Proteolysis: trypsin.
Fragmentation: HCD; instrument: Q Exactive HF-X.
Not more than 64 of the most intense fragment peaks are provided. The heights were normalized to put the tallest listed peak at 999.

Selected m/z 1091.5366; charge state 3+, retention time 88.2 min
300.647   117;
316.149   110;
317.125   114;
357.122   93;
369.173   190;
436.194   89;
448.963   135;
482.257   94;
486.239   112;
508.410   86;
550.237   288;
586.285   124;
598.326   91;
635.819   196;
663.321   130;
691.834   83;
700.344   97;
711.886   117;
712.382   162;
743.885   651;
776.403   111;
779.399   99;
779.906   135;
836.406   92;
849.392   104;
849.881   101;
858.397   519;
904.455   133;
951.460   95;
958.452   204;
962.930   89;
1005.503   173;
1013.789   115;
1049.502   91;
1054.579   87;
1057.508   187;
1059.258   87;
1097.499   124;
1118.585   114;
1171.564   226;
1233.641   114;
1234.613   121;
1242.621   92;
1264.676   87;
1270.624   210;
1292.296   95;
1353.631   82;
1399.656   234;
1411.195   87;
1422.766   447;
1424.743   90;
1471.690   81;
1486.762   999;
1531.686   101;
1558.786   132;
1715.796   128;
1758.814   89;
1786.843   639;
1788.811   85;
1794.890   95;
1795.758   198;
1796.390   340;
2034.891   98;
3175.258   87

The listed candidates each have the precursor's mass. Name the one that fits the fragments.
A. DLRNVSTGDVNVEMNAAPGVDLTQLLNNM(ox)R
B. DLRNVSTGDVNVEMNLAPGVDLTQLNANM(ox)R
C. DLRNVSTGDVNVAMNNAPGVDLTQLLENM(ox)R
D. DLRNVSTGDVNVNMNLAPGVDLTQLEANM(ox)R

Candidate A: DLRNVSTGDVNVEMNAAPGVDLTQLLNNM(ox)R.

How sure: very strong
Explained peaks:
m/z 1486.762: y13+
m/z 743.885: y13++
m/z 1786.843: b17+
m/z 858.397: b16++
m/z 1422.766: y13-CH4SO+
m/z 550.237: y4+
m/z 1399.656: b13+
m/z 1171.564: b11+
m/z 1270.624: b12+
m/z 958.452: b9+
m/z 635.819: b12++
m/z 369.173: internal PGVD
m/z 1057.508: b10+
m/z 1005.503: y8+
m/z 712.382: y13-CH4SO++ 13C
m/z 779.906: y14++ 13C
m/z 904.455: y7+
m/z 663.321: y5+
m/z 1715.796: b16+
m/z 586.285: b11++
m/z 711.886: y13-CH4SO++
m/z 317.125: internal MNA
m/z 1233.641: y10+
m/z 1118.585: y9+
m/z 486.239: y4-CH4SO+
m/z 776.403: y6+
m/z 849.392: b16-H2O++
m/z 849.881: b16-NH3++
m/z 779.399: y14++
m/z 700.344: b13++
m/z 482.257: internal PGVDL
m/z 598.326: b5+
m/z 436.194: y3+
m/z 691.834: b13-NH3++